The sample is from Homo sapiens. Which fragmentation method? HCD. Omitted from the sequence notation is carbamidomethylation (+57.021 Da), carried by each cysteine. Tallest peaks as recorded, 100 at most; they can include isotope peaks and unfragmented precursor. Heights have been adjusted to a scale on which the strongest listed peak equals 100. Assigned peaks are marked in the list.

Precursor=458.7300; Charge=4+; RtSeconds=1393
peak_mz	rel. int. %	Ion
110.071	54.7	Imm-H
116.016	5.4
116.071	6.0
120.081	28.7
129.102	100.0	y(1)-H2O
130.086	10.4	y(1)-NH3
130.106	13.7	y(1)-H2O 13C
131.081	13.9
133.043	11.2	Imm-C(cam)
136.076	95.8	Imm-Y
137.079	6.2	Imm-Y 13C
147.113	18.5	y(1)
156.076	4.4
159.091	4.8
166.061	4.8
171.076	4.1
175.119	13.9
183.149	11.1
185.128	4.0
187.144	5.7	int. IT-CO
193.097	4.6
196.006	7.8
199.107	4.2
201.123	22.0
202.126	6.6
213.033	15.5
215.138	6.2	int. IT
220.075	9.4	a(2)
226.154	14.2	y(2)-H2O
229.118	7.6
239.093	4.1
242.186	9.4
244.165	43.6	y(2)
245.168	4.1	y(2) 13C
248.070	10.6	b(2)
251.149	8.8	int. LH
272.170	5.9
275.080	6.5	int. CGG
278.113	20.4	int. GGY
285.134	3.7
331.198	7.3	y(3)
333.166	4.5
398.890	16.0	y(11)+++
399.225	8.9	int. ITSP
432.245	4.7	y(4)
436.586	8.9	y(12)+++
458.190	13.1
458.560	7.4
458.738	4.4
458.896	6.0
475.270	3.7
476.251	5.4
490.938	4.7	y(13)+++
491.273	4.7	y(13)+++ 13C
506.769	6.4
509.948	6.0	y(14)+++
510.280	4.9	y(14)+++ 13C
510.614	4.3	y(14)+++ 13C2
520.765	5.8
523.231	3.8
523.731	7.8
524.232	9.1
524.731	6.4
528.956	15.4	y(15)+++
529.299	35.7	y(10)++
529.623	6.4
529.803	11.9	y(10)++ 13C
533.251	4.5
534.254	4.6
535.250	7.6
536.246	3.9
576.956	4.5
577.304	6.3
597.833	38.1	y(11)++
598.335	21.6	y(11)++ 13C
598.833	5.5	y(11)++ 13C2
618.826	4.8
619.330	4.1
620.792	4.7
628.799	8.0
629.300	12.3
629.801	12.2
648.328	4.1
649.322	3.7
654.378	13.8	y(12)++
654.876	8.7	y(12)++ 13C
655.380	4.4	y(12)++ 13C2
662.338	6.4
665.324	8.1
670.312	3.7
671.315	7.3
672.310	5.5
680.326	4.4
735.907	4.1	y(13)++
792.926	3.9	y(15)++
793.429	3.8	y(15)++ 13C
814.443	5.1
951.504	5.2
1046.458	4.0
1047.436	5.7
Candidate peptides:
1. SCGGYLHADRGIITSPK, 90%
Modifications: only the fixed ones
Calculated monoisotopic mass: 1830.9047 Da
Precursor mass error: -7.5 ppm
Explained intensity: 62%
Bonds covered: 10 of 16
From protein: Cubilin (CUBN, O60494)
Measured neutral mass: 1830.891 Da
Residues the ladder does not order: S1-C2, A8-I13